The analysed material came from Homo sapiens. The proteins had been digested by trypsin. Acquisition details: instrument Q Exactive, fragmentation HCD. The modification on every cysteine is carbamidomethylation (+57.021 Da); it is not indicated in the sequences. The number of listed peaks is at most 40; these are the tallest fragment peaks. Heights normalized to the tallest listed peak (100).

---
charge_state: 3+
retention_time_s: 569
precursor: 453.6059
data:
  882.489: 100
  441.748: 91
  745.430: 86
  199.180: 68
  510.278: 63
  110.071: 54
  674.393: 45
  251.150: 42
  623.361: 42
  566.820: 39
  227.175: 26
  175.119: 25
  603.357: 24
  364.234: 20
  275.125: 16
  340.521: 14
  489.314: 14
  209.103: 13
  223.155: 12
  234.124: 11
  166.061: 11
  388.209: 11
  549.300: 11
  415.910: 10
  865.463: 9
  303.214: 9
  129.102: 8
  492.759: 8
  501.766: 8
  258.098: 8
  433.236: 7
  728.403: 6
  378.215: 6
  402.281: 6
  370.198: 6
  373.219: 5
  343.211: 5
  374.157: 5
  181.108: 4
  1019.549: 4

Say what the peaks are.
110.071  imm. H
175.119  y(1)
181.108  int. HA-CO
199.180  a(2)
209.103  int. HA
223.155  int. LH-CO
227.175  b(2)
251.150  int. LH
275.125  int. HH
303.214  y(2)
340.521  y(9) 3+
343.211  b(6) 2+
364.234  int. LLH
373.219  y(7) 2+
378.215  y(10) 3+
388.209  int. LHH
402.281  y(3)
415.910  y(11) 3+
433.236  y(8)-NH3 2+
441.748  y(8) 2+
489.314  y(4)
501.766  y(9)-NH3 2+
510.278  y(9) 2+
566.820  y(10) 2+
603.357  y(5)
623.361  y(11) 2+
674.393  y(6)
728.403  y(7)-NH3
745.430  y(7)
865.463  y(8)-NH3
882.489  y(8)
1019.549  y(9)

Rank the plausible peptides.
1. ILLHHAANSVKR (secure)